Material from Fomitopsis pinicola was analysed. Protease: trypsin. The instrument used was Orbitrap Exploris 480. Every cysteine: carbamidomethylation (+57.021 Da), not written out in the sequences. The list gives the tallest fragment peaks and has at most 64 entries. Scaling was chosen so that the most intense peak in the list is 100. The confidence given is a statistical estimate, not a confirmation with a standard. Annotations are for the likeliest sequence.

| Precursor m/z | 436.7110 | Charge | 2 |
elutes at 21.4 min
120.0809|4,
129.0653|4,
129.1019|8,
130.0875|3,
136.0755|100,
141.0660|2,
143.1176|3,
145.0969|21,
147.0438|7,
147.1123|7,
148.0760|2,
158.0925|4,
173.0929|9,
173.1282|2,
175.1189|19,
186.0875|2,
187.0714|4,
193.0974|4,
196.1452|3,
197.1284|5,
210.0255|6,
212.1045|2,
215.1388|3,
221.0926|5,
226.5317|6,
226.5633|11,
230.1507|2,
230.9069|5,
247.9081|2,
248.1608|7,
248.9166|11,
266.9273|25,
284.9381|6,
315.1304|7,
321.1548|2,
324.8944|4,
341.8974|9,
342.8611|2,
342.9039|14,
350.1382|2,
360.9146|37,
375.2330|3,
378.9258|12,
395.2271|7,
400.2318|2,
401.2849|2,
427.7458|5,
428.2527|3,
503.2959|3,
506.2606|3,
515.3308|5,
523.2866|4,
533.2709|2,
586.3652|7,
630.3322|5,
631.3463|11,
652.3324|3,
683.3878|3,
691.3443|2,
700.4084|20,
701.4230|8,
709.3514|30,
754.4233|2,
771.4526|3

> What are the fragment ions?
immonium F 120.0809; y1-H2O 129.1019; y1-NH3 130.0875; immonium Y 136.0755; y1 147.1123; a2 193.0974; b2 221.0926; y2-H2O 230.1507; y2 248.1608; GEQ internal 315.1304; b3 350.1382; y3 395.2271; y4-NH3 506.2606; y4 523.2866; y5 652.3324; y6-H2O 691.3443; y6 709.3514

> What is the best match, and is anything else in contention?
- YGEQFTK: 0.99

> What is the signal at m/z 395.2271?
Peak m/z 395.2271 -> y3: the last 3 residues (FTK), charge 1+.

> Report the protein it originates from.
Eukaryotic translation initiation factor 3 subunit L (DAEQUDRAFT_756244, A0A165RDP3, Daedalea quercina), residues 389 to 395 (not unique: other genes encoding it, 1).

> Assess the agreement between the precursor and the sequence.
Computed m/z 436.7111, giving -0.2 ppm error.

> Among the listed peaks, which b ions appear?
b2 and b3.